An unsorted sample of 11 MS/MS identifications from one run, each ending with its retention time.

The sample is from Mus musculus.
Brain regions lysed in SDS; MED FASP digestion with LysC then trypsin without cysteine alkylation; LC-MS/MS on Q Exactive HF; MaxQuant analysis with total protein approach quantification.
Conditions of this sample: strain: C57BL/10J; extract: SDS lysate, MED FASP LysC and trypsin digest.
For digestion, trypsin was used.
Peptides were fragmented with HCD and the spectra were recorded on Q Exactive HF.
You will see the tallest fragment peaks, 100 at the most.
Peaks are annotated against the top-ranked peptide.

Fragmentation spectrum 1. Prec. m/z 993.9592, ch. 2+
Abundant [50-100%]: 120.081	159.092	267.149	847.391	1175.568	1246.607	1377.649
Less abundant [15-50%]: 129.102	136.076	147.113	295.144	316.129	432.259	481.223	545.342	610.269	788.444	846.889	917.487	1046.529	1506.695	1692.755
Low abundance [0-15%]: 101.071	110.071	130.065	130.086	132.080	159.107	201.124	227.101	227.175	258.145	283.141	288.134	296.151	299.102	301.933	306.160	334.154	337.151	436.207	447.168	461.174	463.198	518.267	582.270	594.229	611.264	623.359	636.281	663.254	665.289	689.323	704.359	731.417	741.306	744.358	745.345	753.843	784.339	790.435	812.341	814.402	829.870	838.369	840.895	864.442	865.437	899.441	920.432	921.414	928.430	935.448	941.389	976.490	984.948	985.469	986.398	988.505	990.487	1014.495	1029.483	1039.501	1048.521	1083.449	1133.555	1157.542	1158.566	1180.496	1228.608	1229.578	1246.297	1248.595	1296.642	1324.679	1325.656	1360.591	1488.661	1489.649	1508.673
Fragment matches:
y1 +K	147.113
y3 +RE	432.259
y4 +I	545.342
y5 +W	731.417
y6 +G	788.444
y7 +E	917.487
y8 +E	1046.529
y9 +E	1175.568
y10 +A	1246.607
y11 +M	1377.649
y11²⁺	689.323
y12 +E	1506.695
y12²⁺	753.843
y13 +W	1692.755
y13²⁺	846.889
y14²⁺ +F	920.432
b2 +FF	295.144
b3 +W	481.223
b4 +E	610.269
b5 +M	741.306
b6 +A	812.341
b7 +E	941.389
y1-H2O	129.102
y1-NH3	130.086
y2-H2O	258.145
y9-H2O	1157.542
y10-H2O	1228.608
y10-NH3	1229.578
y12-H2O	1488.661
y12-NH3	1489.649
y12-NH3²⁺	745.345
y13-NH3²⁺	838.369
b13-H2O²⁺	847.391
a2	267.149
a4	582.270
prec-H2O²⁺	984.948
WE-CO internal	288.134
FW-CO internal	306.160
WE internal	316.129
FW internal	334.154
WEM internal	447.168
EMAE internal	461.174
FWE internal	463.198
F immonium	120.081
W immonium	159.092
Proposed sequence: FFWEMAEEEGWIREK
Assignment confidence: 99%
tR = 100.6 min

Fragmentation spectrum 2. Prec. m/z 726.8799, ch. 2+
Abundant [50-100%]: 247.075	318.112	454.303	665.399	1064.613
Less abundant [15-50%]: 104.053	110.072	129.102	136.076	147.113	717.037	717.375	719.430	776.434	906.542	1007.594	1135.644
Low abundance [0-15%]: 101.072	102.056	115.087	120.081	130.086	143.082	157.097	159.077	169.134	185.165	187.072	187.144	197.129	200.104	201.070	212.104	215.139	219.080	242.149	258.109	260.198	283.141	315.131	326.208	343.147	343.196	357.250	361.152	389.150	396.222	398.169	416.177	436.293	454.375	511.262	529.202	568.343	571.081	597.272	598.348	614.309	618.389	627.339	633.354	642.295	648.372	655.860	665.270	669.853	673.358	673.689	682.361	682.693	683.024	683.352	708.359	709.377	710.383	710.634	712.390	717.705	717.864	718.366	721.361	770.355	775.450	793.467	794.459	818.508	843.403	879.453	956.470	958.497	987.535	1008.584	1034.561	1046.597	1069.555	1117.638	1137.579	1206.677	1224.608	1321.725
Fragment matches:
y1 +K	147.113
y2 +L	260.198
y3 +P	357.250
y4 +P	454.303
y5 +N	568.343
y6 +P	665.399
y7 +Q	793.467
y8 +L	906.542
y9 +T	1007.594
y10 +G	1064.613
y11 +A	1135.644
y12 +A	1206.677
y13 +D	1321.725
b2 +MD	247.075
b3 +A	318.112
b4 +A	389.150
y1-H2O	129.102
y1-NH3	130.086
y4-H2O	436.293
y6-NH3	648.372
y7-NH3	776.434
y10-H2O	1046.597
y11-H2O	1117.638
b6-H2O	529.202
b7-H2O	642.295
b8-H2O	770.355
a2	219.080
a4	361.152
prec-NH3²⁺	718.366
AA-CO internal	115.087
AA internal	143.082
GT internal	159.077
DA internal	187.072
TL-CO internal	187.144
TL-H2O internal	197.129
AAG internal	200.104
PN internal	212.104
TL internal	215.139
LQ internal	242.149
DAA internal	258.109
DAAG internal	315.131
TLQ internal	343.196
Q immonium	101.072
M immonium	104.053
Proposed sequence: MDAAGTLQPNPPLK
Assignment confidence: 99%
tR = 62.2 min

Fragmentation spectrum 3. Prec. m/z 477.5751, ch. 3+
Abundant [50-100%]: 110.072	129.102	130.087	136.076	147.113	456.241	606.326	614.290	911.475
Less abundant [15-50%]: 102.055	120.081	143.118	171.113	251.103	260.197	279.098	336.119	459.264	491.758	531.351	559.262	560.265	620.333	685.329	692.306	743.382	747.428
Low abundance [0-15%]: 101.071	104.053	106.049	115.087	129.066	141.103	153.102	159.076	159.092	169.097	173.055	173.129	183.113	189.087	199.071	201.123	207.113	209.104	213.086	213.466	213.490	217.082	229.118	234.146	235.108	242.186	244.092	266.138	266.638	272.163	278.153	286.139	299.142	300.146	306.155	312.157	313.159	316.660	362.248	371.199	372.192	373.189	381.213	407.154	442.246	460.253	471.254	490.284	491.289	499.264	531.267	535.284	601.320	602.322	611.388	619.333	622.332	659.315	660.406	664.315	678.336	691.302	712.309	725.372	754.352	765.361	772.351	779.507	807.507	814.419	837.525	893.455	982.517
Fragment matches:
y1 +K	147.113
y2 +S	234.146
y3 +F	381.213
y5 +PQ	606.326
y6 +H	743.382
y6²⁺	372.192
y7 +A	814.419
y8 +P	911.475
y8²⁺	456.241
y9 +A	982.517
y9²⁺	491.758
y12²⁺ +GDY	659.315
b2 +LG	171.113
b3 +D	286.139
y1-H2O	129.102
y1-NH3	130.087
y6-H2O	725.372
y8-H2O	893.455
b2-H2O	153.102
a2	143.118
AP-CO internal	141.103
AP internal	169.097
GD internal	173.055
YA-CO internal	207.113
AH internal	209.104
YA internal	235.108
DY-CO internal	251.103
DY internal	279.098
PAH internal	306.155
GDY internal	336.119
PQF internal	373.189
GDYA internal	407.154
PAHPQ internal	531.267
PAHPQF internal	678.336
Q immonium	101.071
H immonium	110.072
F immonium	120.081
Y immonium	136.076
Proposed sequence: LGDYAPAHPQFSK
Assignment confidence: 99%
Likely also present: RDVAGDASESALLK (3+), giving y2 260.197, b5 499.264, y5 531.351, b6 614.290, b7 685.329, y7 747.428
tR = 46.5 min

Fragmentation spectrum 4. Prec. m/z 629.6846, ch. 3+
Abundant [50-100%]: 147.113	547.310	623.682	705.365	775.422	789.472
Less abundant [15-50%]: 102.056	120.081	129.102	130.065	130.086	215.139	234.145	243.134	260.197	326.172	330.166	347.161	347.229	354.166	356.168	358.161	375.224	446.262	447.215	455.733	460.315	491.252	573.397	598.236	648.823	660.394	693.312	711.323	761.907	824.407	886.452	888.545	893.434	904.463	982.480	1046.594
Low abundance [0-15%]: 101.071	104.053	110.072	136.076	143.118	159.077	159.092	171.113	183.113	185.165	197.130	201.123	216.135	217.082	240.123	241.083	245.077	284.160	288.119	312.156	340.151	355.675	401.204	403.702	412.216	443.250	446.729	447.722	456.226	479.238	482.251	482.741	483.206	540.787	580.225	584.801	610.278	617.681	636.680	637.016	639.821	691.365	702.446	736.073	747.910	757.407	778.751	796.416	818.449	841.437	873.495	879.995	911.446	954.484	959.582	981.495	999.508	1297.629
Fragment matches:
y1 +K	147.113
y2 +S	234.145
y3 +L	347.229
y4 +I	460.315
y5 +L	573.397
y6 +E	702.446
y7 +S	789.472
y8 +V	888.545
y9 +A	959.582
y16²⁺	879.995
b7	841.437
b9 +SA	999.508
y1-H2O	129.102
y1-NH3	130.086
y2-H2O	216.135
b4-NH3	479.238
b4-NH3²⁺	240.123
b5-NH3	610.278
b6-NH3	711.323
b6-H2O²⁺	355.675
b6-NH3²⁺	356.168
b7-NH3	824.407
b7-H2O²⁺	412.216
b8-NH3	911.446
b8-H2O²⁺	455.733
b8-NH3²⁺	456.226
b9-H2O	981.495
b9-NH3	982.480
b9-H2O²⁺	491.252
b10-H2O²⁺	540.787
b11-NH3²⁺	584.801
b12-NH3	1297.629
b12-H2O²⁺	648.823
b13-H2O²⁺	705.365
b14-H2O²⁺	761.907
b15-H2O²⁺	818.449
a1	101.071
prec-H2O³⁺	623.682
AV-CO internal	143.118
SA internal	159.077
AV internal	171.113
LS-H2O internal	183.113
TL-H2O internal	197.130
LS internal	201.123
TL internal	215.139
SE internal	217.082
EL internal	243.134
SEL-H2O internal	312.156
SEL internal	330.166
SELI internal	443.250
E immonium	102.056
M immonium	104.053
Proposed sequence: QPNRMTLSAVSELILSK
Assignment confidence: 99%
tR = 94.9 min

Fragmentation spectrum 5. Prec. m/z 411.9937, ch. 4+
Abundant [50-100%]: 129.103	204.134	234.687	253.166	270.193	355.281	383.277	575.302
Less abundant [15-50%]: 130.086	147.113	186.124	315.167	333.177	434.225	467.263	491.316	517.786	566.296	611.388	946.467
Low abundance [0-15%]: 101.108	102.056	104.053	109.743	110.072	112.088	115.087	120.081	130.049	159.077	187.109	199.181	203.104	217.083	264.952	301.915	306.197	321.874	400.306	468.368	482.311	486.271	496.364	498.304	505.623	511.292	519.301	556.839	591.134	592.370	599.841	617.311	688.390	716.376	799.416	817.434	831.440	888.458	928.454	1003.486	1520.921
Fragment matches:
y1 +K	147.113
y2 +G	204.134
y3 +E	333.177
y4 +T	434.225
y8²⁺	467.263
y9²⁺ +T	517.786
y10²⁺ +D	575.302
y12²⁺ +LI	688.390
y13³⁺ +R	511.292
b2 +LR	270.193
b3 +L	383.277
b4 +I	496.364
b5 +D	611.388
b5²⁺	306.197
b8²⁺ +TLR	491.316
b9²⁺ +M	556.839
y1-H2O	129.103
y1-NH3	130.086
y2-H2O	186.124
y2-NH3	187.109
y3-H2O	315.167
y10-H2O²⁺	566.296
b2-NH3	253.166
b8-H2O²⁺	482.311
a3	355.281
a4	468.368
DT internal	217.083
DTLR internal	486.271
RLID internal	498.304
K immonium	101.108
E immonium	102.056
M immonium	104.053
R-NH3 immonium	112.088
Proposed sequence: LRLIDTLRMVTEGK
Assignment confidence: 99%
tR = 89.7 min

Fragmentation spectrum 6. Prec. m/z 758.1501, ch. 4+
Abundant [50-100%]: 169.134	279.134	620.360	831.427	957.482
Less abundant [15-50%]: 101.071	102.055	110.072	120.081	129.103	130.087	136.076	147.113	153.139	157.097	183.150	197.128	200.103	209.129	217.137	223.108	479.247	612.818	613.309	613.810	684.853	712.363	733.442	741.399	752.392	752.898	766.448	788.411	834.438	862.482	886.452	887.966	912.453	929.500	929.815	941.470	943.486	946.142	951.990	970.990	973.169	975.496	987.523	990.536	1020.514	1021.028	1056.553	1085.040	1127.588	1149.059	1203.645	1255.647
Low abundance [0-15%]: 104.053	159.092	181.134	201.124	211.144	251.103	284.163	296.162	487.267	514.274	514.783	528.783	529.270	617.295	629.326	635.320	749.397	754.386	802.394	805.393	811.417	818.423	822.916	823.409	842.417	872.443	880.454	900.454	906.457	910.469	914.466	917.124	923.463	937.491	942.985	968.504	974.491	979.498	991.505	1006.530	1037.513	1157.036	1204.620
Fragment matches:
y1 +K	147.113
y5	620.360
y6 +I	733.442
y7 +E	862.482
y8 +Q	990.536
y11 +GGV	1203.645
y13²⁺ +HY	752.392
y15²⁺ +SA	831.427
y16²⁺ +I	887.966
y17²⁺ +Q	951.990
y18²⁺ +A	987.523
b4	487.267
b8	886.452
b9 +A	957.482
b9²⁺	479.247
b10 +V	1056.553
b10²⁺	528.783
b11 +A	1127.588
b12 +Q	1255.647
b19²⁺	970.990
b20²⁺ +V	1020.514
b22²⁺ +QE	1149.059
y1-H2O	129.103
y1-NH3	130.087
y15-NH3²⁺	822.916
y17-H2O²⁺	942.985
y17-NH3²⁺	943.486
b7-NH3	754.386
a2	217.137
Q immonium	101.071
E immonium	102.055
M immonium	104.053
H immonium	110.072
Y immonium	136.076
y13²⁺ isotope	752.898
Proposed sequence: LMELRGADAVAQISAHYGGVQEICTRLK
Assignment confidence: 99%
tR = 93.5 min

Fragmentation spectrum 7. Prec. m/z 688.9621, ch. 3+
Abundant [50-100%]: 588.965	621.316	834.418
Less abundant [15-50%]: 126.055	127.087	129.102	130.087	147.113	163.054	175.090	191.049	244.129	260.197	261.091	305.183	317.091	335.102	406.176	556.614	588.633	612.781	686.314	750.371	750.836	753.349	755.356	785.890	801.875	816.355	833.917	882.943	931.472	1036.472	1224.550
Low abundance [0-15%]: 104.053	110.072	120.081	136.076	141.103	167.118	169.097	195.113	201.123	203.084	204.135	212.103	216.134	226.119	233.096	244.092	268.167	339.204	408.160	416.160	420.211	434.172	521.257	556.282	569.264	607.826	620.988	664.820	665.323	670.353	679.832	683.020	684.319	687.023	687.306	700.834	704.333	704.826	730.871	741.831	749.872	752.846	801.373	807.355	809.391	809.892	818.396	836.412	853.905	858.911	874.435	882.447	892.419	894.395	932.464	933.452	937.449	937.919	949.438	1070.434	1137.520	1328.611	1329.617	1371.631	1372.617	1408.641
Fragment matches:
y1 +K	147.113
y2 +G	204.135
y3 +T	305.183
y4 +D	420.211
y5 +T	521.257
y6 +Y	684.319
y7 +A	755.356
y8 +H	892.419
y9 +G	949.438
y10 +S	1036.472
y11 +T	1137.520
y11²⁺	569.264
y12 +S	1224.550
y12²⁺	612.781
y13 +F	1371.631
y13²⁺	686.314
y14²⁺ +E	750.836
y15²⁺ +M	816.355
y17²⁺ +GV	894.395
y18²⁺ +S	937.919
b2 +SC	191.049
b4 +SG	335.102
b5 +V	434.172
y1-H2O	129.102
y1-NH3	130.087
y14-H2O²⁺	741.831
y15-H2O²⁺	807.355
b4-H2O	317.091
b5-H2O	416.160
a2	163.054
a5	406.176
SGV-H2O internal	226.119
SGV internal	244.129
MEF internal	408.160
M immonium	104.053
H immonium	110.072
F immonium	120.081
Y immonium	136.076
Proposed sequence: SCSGVMEFSTSGHAYTDTGK
Assignment confidence: 99%
tR = 56.2 min

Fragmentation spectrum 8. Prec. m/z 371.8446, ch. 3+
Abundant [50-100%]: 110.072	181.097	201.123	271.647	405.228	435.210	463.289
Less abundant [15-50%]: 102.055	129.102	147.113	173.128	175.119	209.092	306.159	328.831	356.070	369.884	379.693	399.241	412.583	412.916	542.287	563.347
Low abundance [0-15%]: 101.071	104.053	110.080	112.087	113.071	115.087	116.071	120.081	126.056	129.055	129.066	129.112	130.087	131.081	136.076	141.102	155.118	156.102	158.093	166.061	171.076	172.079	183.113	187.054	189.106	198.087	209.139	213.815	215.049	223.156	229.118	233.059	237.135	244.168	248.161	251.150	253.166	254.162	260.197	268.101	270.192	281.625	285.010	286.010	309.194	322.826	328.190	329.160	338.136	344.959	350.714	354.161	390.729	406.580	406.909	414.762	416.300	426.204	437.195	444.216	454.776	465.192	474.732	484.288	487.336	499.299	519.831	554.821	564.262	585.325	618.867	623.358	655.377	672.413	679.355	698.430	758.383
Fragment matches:
y1 +R	175.119
y2 +M	306.159
y3 +V	405.228
y4 +H	542.287
y4²⁺	271.647
y5 +I	655.377
y5²⁺	328.190
y6 +C	758.383
y6²⁺	379.693
y7²⁺ +E	444.216
y8³⁺ +P	328.831
y1-NH3	158.093
y7-H2O²⁺	435.210
b2-H2O	209.092
b3-H2O	338.136
a1	102.055
CIH internal	354.161
M immonium	104.053
H immonium	110.072
R-NH3 immonium	112.087
R immonium	129.112
Proposed sequence: EPECIHVMR
Assignment confidence: 99%
tR = 42.1 min

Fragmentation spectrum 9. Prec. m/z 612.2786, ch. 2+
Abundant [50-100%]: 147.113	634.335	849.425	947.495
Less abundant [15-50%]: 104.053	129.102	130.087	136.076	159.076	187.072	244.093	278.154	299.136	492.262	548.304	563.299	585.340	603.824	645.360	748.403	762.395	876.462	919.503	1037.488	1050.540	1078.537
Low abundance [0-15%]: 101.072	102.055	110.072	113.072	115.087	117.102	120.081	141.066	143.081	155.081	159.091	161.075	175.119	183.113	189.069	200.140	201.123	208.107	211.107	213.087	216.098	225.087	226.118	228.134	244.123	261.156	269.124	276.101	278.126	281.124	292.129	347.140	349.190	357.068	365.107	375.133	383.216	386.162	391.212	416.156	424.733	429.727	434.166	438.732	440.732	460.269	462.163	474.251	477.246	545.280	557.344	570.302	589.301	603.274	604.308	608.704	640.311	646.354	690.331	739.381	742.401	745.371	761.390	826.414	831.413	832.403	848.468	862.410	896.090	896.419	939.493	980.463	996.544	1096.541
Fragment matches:
y1 +R	175.119
y2 +C	278.126
y3 +I	391.212
y4 +T	492.262
y5 +A	563.299
y6 +A	634.335
y7 +Q	762.395
y8 +S	849.425
y9 +M	980.463
y10 +G	1037.488
b2 +GE	187.072
b3 +G	244.093
b4 +M	375.133
b5 +S	462.163
y4-H2O	474.251
y5-H2O	545.280
y7-NH3	745.371
y8-H2O	831.413
y8-NH3	832.403
a2	159.076
a3	216.098
a4	347.140
prec-H2O²⁺	603.274
GMS internal	276.101
Q immonium	101.072
E immonium	102.055
M immonium	104.053
Proposed sequence: GEGMSQAATICR
Assignment confidence: 99%
Likely also present: ERLSVYQAMK (2+), giving y1 147.113, y2 278.154, y3 349.190, y4 477.246, b5 585.340, y5 640.311, y6 739.381, b6 748.403, y7 826.414, b7 876.462, y8 939.493, b8 947.495, b9 1078.537
tR = 43.7 min

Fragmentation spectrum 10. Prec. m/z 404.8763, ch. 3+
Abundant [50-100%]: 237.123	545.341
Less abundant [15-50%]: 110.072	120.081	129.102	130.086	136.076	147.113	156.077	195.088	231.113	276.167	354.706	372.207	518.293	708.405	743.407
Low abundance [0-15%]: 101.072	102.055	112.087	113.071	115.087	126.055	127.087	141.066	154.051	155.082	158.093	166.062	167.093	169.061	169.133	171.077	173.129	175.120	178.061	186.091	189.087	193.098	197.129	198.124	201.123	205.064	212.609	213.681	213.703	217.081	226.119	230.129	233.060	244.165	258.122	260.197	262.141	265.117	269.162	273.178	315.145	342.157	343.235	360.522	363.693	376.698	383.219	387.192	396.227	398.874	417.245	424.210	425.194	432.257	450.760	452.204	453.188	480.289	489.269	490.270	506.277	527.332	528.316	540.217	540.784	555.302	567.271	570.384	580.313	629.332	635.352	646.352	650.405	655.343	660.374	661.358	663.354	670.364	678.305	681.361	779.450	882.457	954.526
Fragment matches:
y1 +R	175.120
y2 +T	276.167
y4 +IE	518.293
y5 +Q	646.352
y6 +P	743.407
y6²⁺	372.207
b5	567.271
y1-NH3	158.093
y5-NH3	629.332
y6-NH3²⁺	363.693
b2-H2O	258.122
b3-H2O	315.145
b4-H2O	452.204
b4-NH3	453.188
b6-NH3	678.305
a1	101.072
prec-H2O³⁺	398.874
FGH internal	342.157
E immonium	102.055
H immonium	110.072
R-NH3 immonium	112.087
F immonium	120.081
Proposed sequence: QFGHPQIETR
Assignment confidence: 99%
tR = 33.4 min

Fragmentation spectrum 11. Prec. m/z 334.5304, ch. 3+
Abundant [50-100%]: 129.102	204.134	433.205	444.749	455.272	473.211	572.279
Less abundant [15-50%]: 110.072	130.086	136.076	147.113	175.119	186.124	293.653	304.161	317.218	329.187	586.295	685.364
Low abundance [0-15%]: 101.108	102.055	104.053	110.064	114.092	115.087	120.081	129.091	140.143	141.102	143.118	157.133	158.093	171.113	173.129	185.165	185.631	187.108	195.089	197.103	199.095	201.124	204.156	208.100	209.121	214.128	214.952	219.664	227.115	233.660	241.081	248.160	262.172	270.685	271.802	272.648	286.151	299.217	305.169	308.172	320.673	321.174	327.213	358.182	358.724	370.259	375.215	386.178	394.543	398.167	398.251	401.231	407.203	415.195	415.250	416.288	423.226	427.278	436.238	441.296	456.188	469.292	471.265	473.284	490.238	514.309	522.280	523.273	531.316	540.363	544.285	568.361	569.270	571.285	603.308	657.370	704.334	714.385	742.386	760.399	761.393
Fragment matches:
y1 +K	147.113
y2 +G	204.134
y3 +I	317.218
y4 +V	416.288
y5 +D	531.316
y7²⁺ +RN	401.231
y8²⁺ +S	444.749
b2 +LS	201.124
b4 +RN	471.265
b5 +D	586.295
b5²⁺	293.653
b6 +V	685.364
y1-H2O	129.102
y1-NH3	130.086
y2-H2O	186.124
y2-NH3	187.108
y8-NH3²⁺	436.238
b5-NH3	569.270
a2	173.129
a6	657.370
SRN internal	358.182
RND internal	386.178
SRND internal	473.211
K immonium	101.108
Proposed sequence: LSRNDVIGK
Assignment confidence: 99%
Likely also present: GRLAGIEER (3+), giving y1 175.119, b2 214.128, y2 304.161, b3 327.213, b4 398.251, y3 433.205, b5 455.272, b6 568.361, y5 603.308
tR = 26.5 min